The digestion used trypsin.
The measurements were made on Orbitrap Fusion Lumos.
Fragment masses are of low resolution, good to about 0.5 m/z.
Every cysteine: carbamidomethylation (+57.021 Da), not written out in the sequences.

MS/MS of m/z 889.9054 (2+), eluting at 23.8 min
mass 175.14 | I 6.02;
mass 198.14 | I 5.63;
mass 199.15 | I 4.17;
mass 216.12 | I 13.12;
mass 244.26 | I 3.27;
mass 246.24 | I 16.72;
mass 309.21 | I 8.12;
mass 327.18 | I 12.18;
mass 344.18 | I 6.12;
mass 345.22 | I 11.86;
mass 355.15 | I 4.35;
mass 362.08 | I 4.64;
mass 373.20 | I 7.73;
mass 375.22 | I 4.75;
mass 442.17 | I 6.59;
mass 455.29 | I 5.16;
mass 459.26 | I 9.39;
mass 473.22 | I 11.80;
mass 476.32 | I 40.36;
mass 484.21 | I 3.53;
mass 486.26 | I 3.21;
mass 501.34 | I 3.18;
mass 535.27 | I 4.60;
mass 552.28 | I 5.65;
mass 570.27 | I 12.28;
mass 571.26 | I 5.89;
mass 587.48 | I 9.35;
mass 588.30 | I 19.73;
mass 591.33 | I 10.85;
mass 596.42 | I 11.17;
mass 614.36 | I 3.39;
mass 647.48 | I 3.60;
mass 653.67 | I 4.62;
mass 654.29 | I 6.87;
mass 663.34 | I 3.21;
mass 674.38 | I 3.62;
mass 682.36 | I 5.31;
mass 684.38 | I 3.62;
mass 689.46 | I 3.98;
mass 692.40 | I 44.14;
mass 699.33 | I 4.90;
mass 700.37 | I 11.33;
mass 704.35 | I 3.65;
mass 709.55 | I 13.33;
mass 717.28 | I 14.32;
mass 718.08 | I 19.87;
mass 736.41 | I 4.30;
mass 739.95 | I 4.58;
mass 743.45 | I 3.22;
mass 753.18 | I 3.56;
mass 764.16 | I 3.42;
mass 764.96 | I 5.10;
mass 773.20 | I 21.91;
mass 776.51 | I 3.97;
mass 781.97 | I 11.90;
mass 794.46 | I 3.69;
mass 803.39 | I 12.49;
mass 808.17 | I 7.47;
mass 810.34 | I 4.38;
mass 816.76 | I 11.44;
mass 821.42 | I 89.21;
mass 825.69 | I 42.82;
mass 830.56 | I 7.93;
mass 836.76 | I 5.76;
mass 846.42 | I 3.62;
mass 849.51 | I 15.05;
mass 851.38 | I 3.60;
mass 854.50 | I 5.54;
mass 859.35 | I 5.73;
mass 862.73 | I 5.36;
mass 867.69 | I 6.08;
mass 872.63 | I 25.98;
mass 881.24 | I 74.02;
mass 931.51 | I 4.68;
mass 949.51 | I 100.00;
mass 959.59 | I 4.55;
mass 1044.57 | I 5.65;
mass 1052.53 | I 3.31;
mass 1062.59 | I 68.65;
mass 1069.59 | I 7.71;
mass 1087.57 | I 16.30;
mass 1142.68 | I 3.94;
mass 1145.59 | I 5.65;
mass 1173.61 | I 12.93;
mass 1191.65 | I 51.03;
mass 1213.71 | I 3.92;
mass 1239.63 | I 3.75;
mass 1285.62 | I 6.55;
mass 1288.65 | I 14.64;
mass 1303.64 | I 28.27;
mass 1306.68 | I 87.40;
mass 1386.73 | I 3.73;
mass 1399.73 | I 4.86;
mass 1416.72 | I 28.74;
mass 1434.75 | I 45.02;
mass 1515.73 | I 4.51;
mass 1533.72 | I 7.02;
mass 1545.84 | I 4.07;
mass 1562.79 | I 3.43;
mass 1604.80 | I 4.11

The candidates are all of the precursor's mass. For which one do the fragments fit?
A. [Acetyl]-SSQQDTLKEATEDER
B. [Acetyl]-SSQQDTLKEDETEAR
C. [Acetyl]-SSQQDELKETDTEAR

Candidate C, [Acetyl]-SSQQDELKETDTEAR.

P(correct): 0.99
Peak assignments:
| m/z | ion |
|---|---|
| 175.14 | y1 |
| 246.24 | y2 |
| 327.18 | b3-H2O |
| 345.22 | b3 |
| 375.22 | y3 |
| 455.29 | b4-H2O |
| 459.26 | y4-NH3 |
| 473.22 | b4 |
| 476.32 | y4 |
| 570.27 | b5-H2O |
| 587.48 | y10-H2O²⁺ |
| 588.30 | b5 |
| 591.33 | y5 |
| 596.42 | y10²⁺ |
| 674.38 | y6-H2O |
| 692.40 | y6 |
| 699.33 | b6-H2O |
| 700.37 | b6-NH3 |
| 717.28 | b6 |
| 718.08 | y12²⁺ |
| 781.97 | y13²⁺ |
| 803.39 | y7-H2O |
| 821.42 | y7 |
| 825.69 | y14²⁺ |
| 830.56 | b7 |
| 881.24 | precursor-H2O²⁺ |
| 931.51 | y8-H2O |
| 949.51 | y8 |
| 1044.57 | y9-H2O |
| 1062.59 | y9 |
| 1069.59 | b9-H2O |
| 1087.57 | b9 |
| 1173.61 | y10-H2O |
| 1191.65 | y10 |
| 1285.62 | b11-H2O |
| 1288.65 | y11-H2O |
| 1303.64 | b11 |
| 1306.68 | y11 |
| 1386.73 | b12-H2O |
| 1416.72 | y12-H2O |
| 1434.75 | y12 |
| 1515.73 | b13-H2O |
| 1533.72 | b13 |
| 1545.84 | y13-NH3 |
| 1562.79 | y13 |
| 1604.80 | b14 |